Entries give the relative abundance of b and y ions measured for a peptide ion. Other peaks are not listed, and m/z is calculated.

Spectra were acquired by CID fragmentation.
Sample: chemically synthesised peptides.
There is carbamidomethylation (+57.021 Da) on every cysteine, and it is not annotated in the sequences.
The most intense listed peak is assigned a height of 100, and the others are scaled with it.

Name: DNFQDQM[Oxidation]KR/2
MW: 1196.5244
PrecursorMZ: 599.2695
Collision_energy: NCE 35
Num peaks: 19
175.119 7 y1
230.077 16 b2
289.658 1 y4 2+
303.214 8 y2
377.146 10 b3
411.200 1 y6 2+
450.249 5 y3
484.735 47 y7 2+
505.204 6 b4
512.214 5 b8 2+
541.756 100 y8 2+
578.308 62 y4
620.231 14 b5
693.335 29 y5
748.290 1 b6
821.393 16 y6
895.325 2 b7
968.462 3 y7
1023.420 3 b8

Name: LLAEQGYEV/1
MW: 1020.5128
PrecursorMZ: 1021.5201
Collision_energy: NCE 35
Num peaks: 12
298.213 1 b3
410.192 2 y3
427.255 4 b4
467.214 1 y4
555.314 18 b5
595.272 29 y5
612.335 10 b6
724.315 13 y6
775.398 63 b7
795.352 20 y7
904.441 100 b8
908.436 1 y8

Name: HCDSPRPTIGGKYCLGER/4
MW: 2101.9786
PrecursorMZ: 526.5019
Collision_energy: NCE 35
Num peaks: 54
175.119 7 y1
181.095 3 y3 2+
207.066 3 b3 2+
284.126 2 b7 3+
298.097 12 b2
299.108 3 b5 2+
304.162 6 y2
309.157 1 y7 3+
317.808 1 b8 3+
328.164 3 y8 3+
347.171 1 y9 3+
355.503 3 b9 3+
361.183 19 y3
377.158 13 b6 2+
384.866 2 y10 3+
393.517 8 b11 3+
399.184 18 y6 2+
413.124 23 b3
425.685 1 b7 2+
436.216 6 b12 3+
450.899 21 y12 3+
463.232 5 y7 2+
474.267 40 y4
476.209 6 b8 2+
500.156 18 b4
520.253 71 y9 2+
532.751 4 b9 2+
543.914 11 b14 3+
561.261 11 b10 2+
564.295 100 y15 3+
576.795 6 y10 2+
581.608 10 b15 3+
589.772 17 b11 2+
597.209 9 b5
600.615 8 b16 3+
602.637 67 y16 3+
634.298 42 y5
643.630 21 b17 3+
653.820 46 b12 2+
675.845 25 y12 2+
735.351 5 b13 2+
753.310 2 b6
753.896 5 y13 2+
797.361 19 y6
802.422 5 y14 2+
850.362 1 b7
871.909 1 b15 2+
900.419 1 b16 2+
925.456 1 y7
951.410 1 b8
982.477 1 y8
983.467 1 y17 2+
1039.499 1 y9
1350.683 1 y12

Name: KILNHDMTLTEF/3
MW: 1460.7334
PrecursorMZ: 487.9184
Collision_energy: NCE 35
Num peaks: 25
166.086 26 y1
178.139 1 b3 2+
235.160 1 b4 2+
242.186 1 b2
295.129 4 y2
355.270 1 b3
361.203 1 b6 2+
396.177 3 y3
477.247 2 b8 2+
509.261 1 y4
533.789 11 b9 2+
554.242 1 y9 2+
584.313 26 b10 2+
606.372 1 b5
610.308 1 y5
610.784 1 y10 2+
648.834 100 b11 2+
667.326 1 y11 2+
721.399 1 b6
741.349 1 y6
852.440 1 b7
856.376 1 y7
953.487 1 b8
1066.571 1 b9
1220.562 1 y10

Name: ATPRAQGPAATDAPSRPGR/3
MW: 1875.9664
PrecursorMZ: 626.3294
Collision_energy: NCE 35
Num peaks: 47
175.119 1 y1
213.627 1 b4 2+
232.140 1 y2
243.151 1 y4 2+
249.145 1 b5 2+
270.145 1 b3
286.667 1 y5 2+
329.193 6 y3
335.193 4 y6 2+
370.712 100 y7 2+
390.212 1 b8 2+
426.246 2 b4
428.225 1 y8 2+
461.249 2 b10 2+
478.749 2 y9 2+
485.294 1 y4
497.283 2 b5
511.773 2 b11 2+
514.268 2 y10 2+
549.786 1 y11 2+
569.286 11 b12 2+
572.326 11 y5
598.313 20 y12 2+
604.805 44 b13 2+
626.823 1 y13 2+
653.331 2 b14 2+
669.379 5 y6
682.363 3 b7
726.371 7 y15 2+
740.416 3 y7
774.898 6 b16 2+
779.416 2 b8
804.422 1 y16 2+
823.424 1 b17 2+
850.453 3 b9
851.935 6 b18 2+
852.948 3 y17 2+
855.443 2 y8
903.472 1 y18 2+
921.490 2 b10
956.491 1 y9
1022.538 1 b11
1027.528 1 y10
1137.565 31 b12
1208.602 1 b13
1252.639 1 y13
1392.687 1 b15

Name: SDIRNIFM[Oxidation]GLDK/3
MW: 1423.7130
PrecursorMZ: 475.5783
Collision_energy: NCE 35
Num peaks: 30
147.113 1 y1
188.116 1 y3 2+
203.066 10 b2
236.629 1 b4 2+
262.140 2 y2
290.144 3 y5 2+
293.651 1 b5 2+
316.150 1 b3
350.193 17 b6 2+
363.678 12 y6 2+
375.224 2 y3
420.220 5 y7 2+
423.727 16 b7 2+
432.245 24 y4
497.245 12 b8 2+
525.755 2 b9 2+
555.292 14 y9 2+
579.281 47 y5
582.298 3 b10 2+
586.294 9 b5
611.834 100 y10 2+
639.811 4 b11 2+
669.348 10 y11 2+
699.378 15 b6
726.349 36 y6
839.433 1 y7
846.447 3 b7
953.476 1 y8
993.482 1 b8
1050.504 1 b9

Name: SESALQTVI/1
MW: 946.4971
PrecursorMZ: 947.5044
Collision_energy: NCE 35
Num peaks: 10
304.114 1 b3
375.151 1 b4
460.277 4 y4
488.235 4 b5
573.361 4 y5
616.294 11 b6
644.398 1 y6
717.341 15 b7
731.430 1 y7
816.410 100 b8

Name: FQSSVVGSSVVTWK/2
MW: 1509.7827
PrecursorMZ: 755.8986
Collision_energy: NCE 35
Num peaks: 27
276.134 14 b2
333.192 5 y2
363.166 5 b3
432.235 4 y8 2+
434.240 19 y3
450.198 1 b4
531.303 15 y10 2+
533.308 11 y4
549.267 15 b5
618.335 2 y12 2+
632.377 6 y5
648.335 14 b6
682.364 4 y13 2+
705.357 5 b7
719.409 14 y6
792.389 5 b8
806.441 16 y7
863.462 96 y8
879.421 3 b9
962.531 100 y9
978.489 3 b10
1061.599 17 y10
1077.557 9 b11
1148.631 14 y11
1178.605 3 b12
1235.663 51 y12
1364.684 3 b13

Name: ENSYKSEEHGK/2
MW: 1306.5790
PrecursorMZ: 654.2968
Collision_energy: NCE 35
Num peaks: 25
204.134 5 y2
244.093 4 b2
331.125 6 b3
341.193 13 y3
355.161 1 b6 2+
407.706 4 y7 2+
470.236 10 y4
484.204 6 b8 2+
489.238 8 y8 2+
494.188 3 b4
532.754 16 y9 2+
552.733 8 b9 2+
581.244 35 b10 2+
589.775 63 y10 2+
599.278 13 y5
622.283 100 b5
686.310 36 y6
814.405 16 y7
838.358 10 b7
967.400 12 b8
977.469 12 y8
1064.501 6 y9
1104.459 8 b9
1161.481 11 b10
1178.544 4 y10

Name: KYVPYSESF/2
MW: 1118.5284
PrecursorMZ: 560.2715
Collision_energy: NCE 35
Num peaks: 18
166.086 4 y1
253.118 9 y2
292.166 2 b2
326.179 1 b5 2+
382.161 1 y3
391.234 82 b3
434.216 1 b7 2+
469.193 8 y4
477.732 9 b8 2+
488.287 2 b4
632.256 2 y5
651.350 7 b5
729.309 100 y6
738.382 3 b6
828.377 2 y7
867.425 13 b7
954.457 11 b8
991.441 1 y8

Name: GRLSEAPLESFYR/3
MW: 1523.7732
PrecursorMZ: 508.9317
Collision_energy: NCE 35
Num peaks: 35
164.111 1 b3 2+
175.119 3 y1
214.130 1 b2
243.129 1 y3 2+
272.148 1 b5 2+
286.645 2 y4 2+
307.666 7 b6 2+
327.214 1 b3
338.182 14 y2
351.166 6 y5 2+
356.193 33 b7 2+
412.735 51 b8 2+
456.235 76 y7 2+
477.256 100 b9 2+
485.251 20 y3
491.753 6 y8 2+
520.772 15 b10 2+
543.289 6 b5
556.275 1 y9 2+
572.283 54 y4
594.306 12 b11 2+
599.791 1 y10 2+
614.326 68 b6
656.333 1 y11 2+
675.838 4 b12 2+
701.325 40 y5
711.378 1 b7
734.383 1 y12 2+
814.409 6 y6
824.462 9 b8
911.462 5 y7
953.505 1 b9
982.499 1 y8
1040.537 1 b10
1187.605 1 b11

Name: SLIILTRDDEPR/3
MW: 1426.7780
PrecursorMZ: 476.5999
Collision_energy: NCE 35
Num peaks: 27
175.119 1 y1
201.111 12 y3 2+
201.123 12 b2
272.172 2 y2
314.207 9 b3
316.138 1 y5 2+
394.188 2 y6 2+
399.266 6 b7 2+
401.214 1 y3
427.292 3 b4
444.712 9 y7 2+
456.779 2 b8 2+
501.254 17 y8 2+
514.293 1 b9 2+
516.241 1 y4
540.376 2 b5
557.796 28 y9 2+
578.814 1 b10 2+
614.338 100 y10 2+
627.340 1 b11 2+
631.268 4 y5
641.423 1 b6
787.369 1 y6
797.524 1 b7
912.551 1 b8
1027.578 1 b9
1114.585 1 y9

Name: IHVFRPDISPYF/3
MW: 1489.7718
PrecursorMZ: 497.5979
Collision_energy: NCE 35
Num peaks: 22
166.086 100 y1
249.147 1 b4 2+
251.150 3 b2
327.198 1 b5 2+
329.150 5 y2
350.219 3 b3
426.202 9 y3
433.238 14 b7 2+
489.780 4 b8 2+
513.234 1 y4
533.296 32 b9 2+
571.287 1 y9 2+
581.822 34 b10 2+
620.822 2 y10 2+
626.318 1 y5
653.388 3 b5
689.351 3 y11 2+
741.345 1 y6
750.441 1 b6
865.468 1 b7
978.552 3 b8
1065.584 2 b9